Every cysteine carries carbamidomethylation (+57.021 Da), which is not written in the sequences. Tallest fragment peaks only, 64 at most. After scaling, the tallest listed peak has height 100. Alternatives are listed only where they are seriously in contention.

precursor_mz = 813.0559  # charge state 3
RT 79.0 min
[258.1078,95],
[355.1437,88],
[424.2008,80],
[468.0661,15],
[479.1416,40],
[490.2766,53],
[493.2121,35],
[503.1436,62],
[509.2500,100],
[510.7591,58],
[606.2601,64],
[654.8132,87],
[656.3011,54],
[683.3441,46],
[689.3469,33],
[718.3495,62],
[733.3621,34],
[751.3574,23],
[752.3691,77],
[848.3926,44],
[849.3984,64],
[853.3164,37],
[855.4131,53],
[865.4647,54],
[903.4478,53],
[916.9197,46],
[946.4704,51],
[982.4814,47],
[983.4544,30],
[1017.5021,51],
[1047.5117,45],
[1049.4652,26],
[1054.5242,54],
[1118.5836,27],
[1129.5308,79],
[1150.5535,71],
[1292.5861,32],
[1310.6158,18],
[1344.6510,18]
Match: QNQAYIEVAQYFFEQGNYPK
Confidence: 90%
Alternative assignments: none
PTMs: none
Chemical formula: C113H157N27O34
Precursor error: +3.0 ppm
Intensity explained: 20%
Cleavages seen: 6 of 19
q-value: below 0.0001
Stretches of unproven order: Q1-I6, E7-V8, F13-K20
Annotation: 424.2008 -> b4-H2O | 718.3495 -> b6 | 946.4704 -> b8 | 982.4814 -> y8 | 1017.5021 -> b9 | 1129.5308 -> y9 | 1292.5861 -> y10

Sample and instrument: The sample was taken from Flavobacterium johnsoniae. Experimental condition: medium: CYE medium. The digestion used trypsin. The mass spectrometer used for acquisition was timsTOF Pro.